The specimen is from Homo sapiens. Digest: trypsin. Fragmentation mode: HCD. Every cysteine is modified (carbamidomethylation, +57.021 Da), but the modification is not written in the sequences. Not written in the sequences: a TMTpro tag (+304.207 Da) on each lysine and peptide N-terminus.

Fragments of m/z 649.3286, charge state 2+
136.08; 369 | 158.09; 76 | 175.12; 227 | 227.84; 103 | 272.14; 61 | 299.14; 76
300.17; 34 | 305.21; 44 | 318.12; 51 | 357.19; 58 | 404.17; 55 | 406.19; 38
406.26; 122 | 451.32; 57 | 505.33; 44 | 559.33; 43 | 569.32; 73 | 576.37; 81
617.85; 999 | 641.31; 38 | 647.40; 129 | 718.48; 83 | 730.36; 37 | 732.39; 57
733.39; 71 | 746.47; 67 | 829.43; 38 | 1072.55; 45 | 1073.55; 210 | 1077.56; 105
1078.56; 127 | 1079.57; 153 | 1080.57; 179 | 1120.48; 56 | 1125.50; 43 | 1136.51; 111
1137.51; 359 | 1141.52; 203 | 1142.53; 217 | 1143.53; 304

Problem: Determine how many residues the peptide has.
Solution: It contains 7 residues.

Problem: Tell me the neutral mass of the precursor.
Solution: Result 1296.643 Da; calc: (m/z − 1.00728) × 2.

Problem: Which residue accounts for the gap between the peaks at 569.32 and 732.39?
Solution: The gap equals 163.07 and corresponds to tyrosine (Y), which has a residue mass of 163.06.

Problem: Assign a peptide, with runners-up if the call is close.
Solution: TYYYNNR
Posterior probability: 0.95

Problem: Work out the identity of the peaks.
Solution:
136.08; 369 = Y immonium | 158.09; 76 = y1-NH3 | 175.12; 227 = y1 | 227.84; 103 = unknown | 272.14; 61 = y2-NH3 | 299.14; 76 = unknown
300.17; 34 = unknown | 305.21; 44 = intact tag | 318.12; 51 = unknown | 357.19; 58 = unknown | 404.17; 55 = unknown | 406.19; 38 = unknown
406.26; 122 = b1 | 451.32; 57 = unknown | 505.33; 44 = unknown | 559.33; 43 = unknown | 569.32; 73 = b2 | 576.37; 81 = unknown
617.85; 999 = unknown | 641.31; 38 = unknown | 647.40; 129 = unknown | 718.48; 83 = unknown | 730.36; 37 = unknown | 732.39; 57 = b3
733.39; 71 = unknown | 746.47; 67 = unknown | 829.43; 38 = unknown | 1072.55; 45 = unknown | 1073.55; 210 = unknown | 1077.56; 105 = unknown
1078.56; 127 = unknown | 1079.57; 153 = unknown | 1080.57; 179 = unknown | 1120.48; 56 = unknown | 1125.50; 43 = unknown | 1136.51; 111 = unknown
1137.51; 359 = unknown | 1141.52; 203 = unknown | 1142.53; 217 = unknown | 1143.53; 304 = unknown
Probably mixed in: TVAAVM[Oxidation]ACR (2+, m/z 649.85): y3 406.19, b2 505.33, b3 576.37, b4 647.40, b5 746.47